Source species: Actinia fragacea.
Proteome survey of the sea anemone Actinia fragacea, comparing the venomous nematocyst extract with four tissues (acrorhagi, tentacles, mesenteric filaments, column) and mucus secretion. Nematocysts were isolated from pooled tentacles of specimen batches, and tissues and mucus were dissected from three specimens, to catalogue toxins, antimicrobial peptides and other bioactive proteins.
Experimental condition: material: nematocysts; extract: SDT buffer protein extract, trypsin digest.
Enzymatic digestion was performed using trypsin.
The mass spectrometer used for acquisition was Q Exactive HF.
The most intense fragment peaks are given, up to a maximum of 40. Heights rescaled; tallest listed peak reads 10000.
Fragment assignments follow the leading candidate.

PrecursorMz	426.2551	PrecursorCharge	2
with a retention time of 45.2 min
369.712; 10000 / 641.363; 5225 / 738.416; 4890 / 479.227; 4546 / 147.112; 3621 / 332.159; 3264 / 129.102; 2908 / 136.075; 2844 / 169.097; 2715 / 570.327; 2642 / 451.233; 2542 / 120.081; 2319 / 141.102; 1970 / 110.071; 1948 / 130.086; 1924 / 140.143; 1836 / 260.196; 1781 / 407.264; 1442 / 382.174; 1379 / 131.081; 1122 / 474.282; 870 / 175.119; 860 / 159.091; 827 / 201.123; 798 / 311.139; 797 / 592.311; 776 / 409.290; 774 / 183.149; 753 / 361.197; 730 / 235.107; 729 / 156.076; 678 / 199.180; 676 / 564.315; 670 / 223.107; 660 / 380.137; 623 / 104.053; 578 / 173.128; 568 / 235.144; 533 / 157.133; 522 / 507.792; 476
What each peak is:
- y(1) +K, 147.11
- y(2) +I, 260.20
- y(3) +F, 407.26
- y(4) +Y, 570.33
- y(5) +A, 641.36
- y(6) +P, 738.42
- y(6)^2, 369.71
- b(5), 592.31
- y(1)-H2O, 129.10
- y(1)-NH3, 130.09
- y(6)-NH3^2, 361.20
- a(2), 183.15
- a(5), 564.32
- int. PA-CO, 141.10
- int. PA, 169.10
- int. AY, 235.11
- int. YF, 311.14
- int. PAY, 332.16
- int. AYF, 382.17
- int. PAYF, 479.23
- immonium F, 120.08
- immonium Y, 136.08
Ranked matches: {"IPAYFIK": 0.99}
Mods: none; Mass error: +0.4 ppm; Share of listed intensity explained: 77%; Bonds covered: 6 of 6; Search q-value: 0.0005; Source protein: Valine--tRNA ligase (LOC116300703, A0A6P8IFF6); Residues: 566-572; Neutral mass: 850.496 Da; Order taken from the database: none